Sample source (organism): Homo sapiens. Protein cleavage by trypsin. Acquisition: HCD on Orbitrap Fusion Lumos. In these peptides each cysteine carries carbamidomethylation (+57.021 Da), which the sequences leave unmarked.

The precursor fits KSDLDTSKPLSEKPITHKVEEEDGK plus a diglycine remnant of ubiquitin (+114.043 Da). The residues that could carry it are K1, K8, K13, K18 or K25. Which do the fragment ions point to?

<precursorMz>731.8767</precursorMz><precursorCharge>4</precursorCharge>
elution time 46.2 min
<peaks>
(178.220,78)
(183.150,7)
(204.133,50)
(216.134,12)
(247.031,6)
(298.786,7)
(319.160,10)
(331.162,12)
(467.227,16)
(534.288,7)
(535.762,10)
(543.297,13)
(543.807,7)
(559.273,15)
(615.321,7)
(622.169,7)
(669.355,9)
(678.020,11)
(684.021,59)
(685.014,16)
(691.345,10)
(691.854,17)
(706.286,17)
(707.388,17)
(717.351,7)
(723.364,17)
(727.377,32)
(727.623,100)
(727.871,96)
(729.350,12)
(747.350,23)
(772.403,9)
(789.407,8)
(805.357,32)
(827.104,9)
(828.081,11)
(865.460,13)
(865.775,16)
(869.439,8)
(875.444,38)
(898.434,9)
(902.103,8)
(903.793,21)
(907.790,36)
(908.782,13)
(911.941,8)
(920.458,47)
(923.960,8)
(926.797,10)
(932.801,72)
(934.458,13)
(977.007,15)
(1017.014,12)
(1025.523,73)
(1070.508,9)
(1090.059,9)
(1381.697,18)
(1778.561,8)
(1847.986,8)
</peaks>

Fits K13, not K8: y17+++ at 684.021, y15++ at 920.458 and y17++ at 1025.523. The evidence from y8++ at 467.227, y9++ at 535.762 and y12 at 1381.697 fits K13 and not K18. The fragment evidence, y17+++ at 684.021, y24+++ at 932.801 and y17++ at 1025.523, agrees with K13 but not with K1. KSDLDTSKPLSEK(gg)PITHKVEEEDGK, modified at K13.

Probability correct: 99%
Annotation: 204.133 is y2, 216.134 is b2, 319.160 is y3, 331.162 is b3, 467.227 is y8++, 534.288 is b10-H2O++, 535.762 is y9++, 543.297 is b10++, 559.273 is b5, 669.355 is int PLSEK(gg), 684.021 is y17+++, 691.345 is y12++, 706.286 is y6, 707.388 is b18+++, 727.377 is precursor-H2O++++, 727.623 is precursor-NH3++++, 727.871 is precursor-NH3++++ isotope, 729.350 is b7-H2O, 747.350 is b7, 772.403 is b13++, 789.407 is y20+++, 805.357 is y7, 865.460 is y22+++, 869.439 is b22+++, 875.444 is b8, 903.793 is y23+++, 907.790 is b23+++, 911.941 is y15-NH3++, 920.458 is y15++, 926.797 is b24+++, 932.801 is y24+++, 977.007 is y16++, 1017.014 is y17-NH3++, 1025.523 is y17++, 1070.508 is y9, 1381.697 is y12